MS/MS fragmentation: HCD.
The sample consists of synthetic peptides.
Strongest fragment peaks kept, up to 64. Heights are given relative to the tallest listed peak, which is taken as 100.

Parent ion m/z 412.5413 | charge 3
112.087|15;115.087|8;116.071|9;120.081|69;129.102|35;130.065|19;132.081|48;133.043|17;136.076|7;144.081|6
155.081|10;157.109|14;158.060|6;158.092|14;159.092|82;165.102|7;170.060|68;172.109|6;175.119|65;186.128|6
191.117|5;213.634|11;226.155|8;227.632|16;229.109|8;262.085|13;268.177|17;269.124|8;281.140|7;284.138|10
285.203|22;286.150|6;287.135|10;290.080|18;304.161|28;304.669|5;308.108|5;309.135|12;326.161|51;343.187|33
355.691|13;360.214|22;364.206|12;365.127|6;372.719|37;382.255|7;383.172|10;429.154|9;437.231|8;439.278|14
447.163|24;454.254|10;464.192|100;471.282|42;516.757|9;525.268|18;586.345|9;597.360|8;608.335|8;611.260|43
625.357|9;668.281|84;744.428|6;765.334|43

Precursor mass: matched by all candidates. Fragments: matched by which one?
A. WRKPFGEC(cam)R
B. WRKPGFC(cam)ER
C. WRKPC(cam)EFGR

It is B, WRKPGFC(cam)ER. Matching b and y ions: 8 for A, 11 for B and 7 for C.

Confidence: very strong, 99%
Peak identities:
175.119: y1
304.161: y2
464.192: y3
611.260: y4
668.281: y5
765.334: y6
383.172: y6^2
525.268: y8^2
343.187: b2
471.282: b3
625.357: b5
157.109: y1-H2O
158.092: y1-NH3
286.150: y2-H2O
287.135: y2-NH3
447.163: y3-NH3
516.757: y8-NH3^2
326.161: b2-NH3
454.254: b3-NH3
227.632: b3-NH3^2
608.335: b5-NH3
304.669: b5-NH3^2
597.360: a5
155.081: PG internal
226.155: KP internal
262.085: C(cam)E-CO internal
285.203: RK internal
290.080: C(cam)E internal
308.108: FC(cam) internal
365.127: GFC(cam) internal
382.255: RKP internal
439.278: RKPG internal
112.087: immonium R-NH3
120.081: immonium F
133.043: immonium C(cam)
159.092: immonium W